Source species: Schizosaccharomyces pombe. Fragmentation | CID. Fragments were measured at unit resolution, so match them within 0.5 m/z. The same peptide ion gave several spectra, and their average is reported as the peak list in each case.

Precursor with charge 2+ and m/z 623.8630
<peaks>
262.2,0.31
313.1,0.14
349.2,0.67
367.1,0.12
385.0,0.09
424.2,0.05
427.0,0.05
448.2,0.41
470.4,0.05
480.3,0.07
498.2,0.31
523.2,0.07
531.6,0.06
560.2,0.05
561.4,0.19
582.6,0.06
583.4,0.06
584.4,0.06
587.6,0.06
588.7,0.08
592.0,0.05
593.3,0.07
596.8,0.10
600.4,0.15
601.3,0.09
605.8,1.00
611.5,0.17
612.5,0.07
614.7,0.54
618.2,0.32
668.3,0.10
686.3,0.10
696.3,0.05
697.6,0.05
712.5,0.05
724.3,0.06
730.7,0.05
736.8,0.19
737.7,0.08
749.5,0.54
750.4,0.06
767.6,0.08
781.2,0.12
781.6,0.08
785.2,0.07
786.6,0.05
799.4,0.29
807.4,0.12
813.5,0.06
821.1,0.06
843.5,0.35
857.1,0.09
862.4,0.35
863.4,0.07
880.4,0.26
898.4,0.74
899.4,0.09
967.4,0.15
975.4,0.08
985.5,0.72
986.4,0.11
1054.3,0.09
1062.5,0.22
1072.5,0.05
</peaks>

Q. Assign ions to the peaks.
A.
y2+ 262.2
y3+ 349.2
y4+ 448.2
y5+ 561.4
y6+ 618.2
y7+ 749.5
y8+ 862.4
y9+ 975.4
y10+ 1062.5
b4+ 385.0
b5+ 498.2
b7+ 686.3
b8+ 799.4
b9+ 898.4
b10+ 985.5
b11+ 1072.5
b4-H2O+ 367.1
b5-H2O+ 480.3
b7-H2O+ 668.3
b9-H2O+ 880.4
b10-H2O+ 967.4
a5+ 470.4
precursor-H2O++ 614.7
y7+ 13C 750.4
y8+ 13C 863.4
b9+ 13C 899.4
b10+ 13C 986.4

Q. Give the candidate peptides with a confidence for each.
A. AISIIMGLVSSR
Certainty: secure, 99%

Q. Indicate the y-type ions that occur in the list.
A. y2, y3, y4, y5, y6, y7, y8, y9 and y10.

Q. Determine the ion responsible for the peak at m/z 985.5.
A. The peak at m/z 985.5 comes from b10+, that is, the first 10 residues (AISIIMGLVS), charge 1+.

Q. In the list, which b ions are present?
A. b4, b5, b7, b8, b9, b10 and b11.

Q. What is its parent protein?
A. Coatomer subunit beta (sec26, Q9UUF7), residues 334 to 345.